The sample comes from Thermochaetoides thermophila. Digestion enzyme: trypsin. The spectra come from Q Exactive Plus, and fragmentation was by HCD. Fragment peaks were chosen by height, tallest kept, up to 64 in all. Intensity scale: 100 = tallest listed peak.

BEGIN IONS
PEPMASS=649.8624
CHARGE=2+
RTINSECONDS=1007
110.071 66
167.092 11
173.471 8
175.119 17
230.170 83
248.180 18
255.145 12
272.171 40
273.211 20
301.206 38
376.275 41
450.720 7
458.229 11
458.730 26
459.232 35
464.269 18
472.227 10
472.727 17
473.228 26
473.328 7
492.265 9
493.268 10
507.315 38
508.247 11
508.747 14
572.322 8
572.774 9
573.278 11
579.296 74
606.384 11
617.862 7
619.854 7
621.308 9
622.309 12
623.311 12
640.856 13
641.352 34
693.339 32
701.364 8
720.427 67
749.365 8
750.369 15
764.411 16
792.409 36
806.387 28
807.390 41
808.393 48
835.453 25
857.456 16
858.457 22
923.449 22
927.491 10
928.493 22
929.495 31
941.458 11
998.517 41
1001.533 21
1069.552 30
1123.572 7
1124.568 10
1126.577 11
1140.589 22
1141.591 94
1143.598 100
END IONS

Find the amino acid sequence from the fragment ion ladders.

The precursor appears at m/z 649.8624 with charge 2+; its neutral mass is 1297.710 Da.

For the y series, read from the C-terminus and start from water plus a proton (19.018):
y1 376.275: +357.257 = K(+229.16)
y2 507.315: +131.040 = M
y3 606.384: +99.069 = V
y4 720.427: +114.043 = N
y5 835.453: +115.026 = D
y6 998.517: +163.064 = Y
Step from the final y ion to the whole peptide (MH+): 300.20 = A with the terminal +229.16

The b series is read from the N-terminus and starts from a proton (1.007):
b1 301.206: +300.199 = A with the terminal +229.16
b2 464.269: +163.063 = Y
b3 579.296: +115.027 = D
b4 693.339: +114.043 = N
b5 792.409: +99.070 = V
b6 923.449: +131.040 = M
Last b ion to whole peptide (MH+, less water): 357.26 = K(+229.16)

The matched sequence, [+229.1629]-AYDNVMK[+229.1629], has a theoretical mass of 1297.711 Da.

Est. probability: 99%
Peak labels:
230.17 → cleaved tag
273.21 → a(1)
301.21 → b(1)
376.28 → y(1)
464.27 → b(2)
507.32 → y(2)
579.30 → b(3)
606.38 → y(3)
640.86 → p-H2O++
641.35 → p-NH3++
693.34 → b(4)
720.43 → y(4)
764.41 → a(5)
792.41 → b(5)
835.45 → y(5)
923.45 → b(6)
998.52 → y(6)